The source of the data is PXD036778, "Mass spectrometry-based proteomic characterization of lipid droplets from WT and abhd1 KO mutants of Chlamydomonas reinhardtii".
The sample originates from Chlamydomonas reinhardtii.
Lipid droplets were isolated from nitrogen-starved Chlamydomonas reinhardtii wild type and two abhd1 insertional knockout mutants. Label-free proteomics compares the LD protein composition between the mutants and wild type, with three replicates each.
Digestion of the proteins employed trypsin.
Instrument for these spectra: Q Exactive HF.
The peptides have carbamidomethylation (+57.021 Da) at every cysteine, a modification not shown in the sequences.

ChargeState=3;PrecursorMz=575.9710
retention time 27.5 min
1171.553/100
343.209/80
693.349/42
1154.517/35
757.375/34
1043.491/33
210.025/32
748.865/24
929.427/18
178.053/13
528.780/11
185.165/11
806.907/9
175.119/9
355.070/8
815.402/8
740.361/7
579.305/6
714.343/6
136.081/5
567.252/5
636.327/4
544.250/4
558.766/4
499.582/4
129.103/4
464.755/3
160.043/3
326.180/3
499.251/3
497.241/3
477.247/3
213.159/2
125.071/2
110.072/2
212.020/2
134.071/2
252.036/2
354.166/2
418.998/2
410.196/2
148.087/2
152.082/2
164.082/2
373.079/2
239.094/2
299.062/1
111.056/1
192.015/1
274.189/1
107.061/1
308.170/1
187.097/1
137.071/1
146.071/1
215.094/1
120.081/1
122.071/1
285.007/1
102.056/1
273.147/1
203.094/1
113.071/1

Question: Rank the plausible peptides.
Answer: IVQNNTGASNRLDPAR, probability 99%

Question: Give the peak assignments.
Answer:
y1 175.119
y3 343.209
y8²⁺ 464.755
y10²⁺ 528.780
y11²⁺ 579.305
y12²⁺ 636.327
y13²⁺ 693.349
y14²⁺ 757.375
y15²⁺ 806.907
b2 213.159
y3-NH3 326.180
y14-NH3²⁺ 748.865
a2 185.165

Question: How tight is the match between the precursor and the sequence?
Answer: Calculated m/z: 575.9712; error: -0.4 ppm.

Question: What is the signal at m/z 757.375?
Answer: The peak at m/z 757.375 is y14²⁺: the last 14 residues (QNNTGASNRLDPAR), charge 2+.

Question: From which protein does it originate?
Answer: Ketoreductase domain-containing protein (CHLRE_02g103100v5, A8I4J6), residues 262 to 277.